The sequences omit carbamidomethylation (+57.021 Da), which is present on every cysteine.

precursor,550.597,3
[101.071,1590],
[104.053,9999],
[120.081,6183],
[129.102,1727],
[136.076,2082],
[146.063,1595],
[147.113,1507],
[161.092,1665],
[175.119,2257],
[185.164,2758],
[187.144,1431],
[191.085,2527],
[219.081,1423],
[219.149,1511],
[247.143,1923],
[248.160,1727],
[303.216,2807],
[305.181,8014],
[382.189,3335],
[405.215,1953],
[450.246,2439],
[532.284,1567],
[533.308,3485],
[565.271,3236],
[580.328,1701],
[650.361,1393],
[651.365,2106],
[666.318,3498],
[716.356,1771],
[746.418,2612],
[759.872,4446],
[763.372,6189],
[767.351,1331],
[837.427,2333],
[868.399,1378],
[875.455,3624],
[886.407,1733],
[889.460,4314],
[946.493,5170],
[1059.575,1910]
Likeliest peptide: MSDEQLAETLNDKR
Confidence: firm, 99%
PTMs: none
Formula: C66H112N20O27S
Monoisotopic mass: 1648.7726 Da
Matched peaks:
101.071: imm(Q)
104.053: imm(M)
175.119: y1
191.085: a2
219.081: b2
303.216: y2
532.284: y4
716.356: y12²⁺
746.418: y6
759.872: y13²⁺
875.455: y7
946.493: y8
1059.575: y9
Likely also present: TSQMHSITPTDFAGR (3+), giving y4 450.246, y5 565.271, y6 666.318, y7 763.372, b8 886.407

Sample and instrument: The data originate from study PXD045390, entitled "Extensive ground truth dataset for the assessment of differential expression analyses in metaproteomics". Protein digestion was performed with trypsin. Setup: Orbitrap Exploris 480, HCD.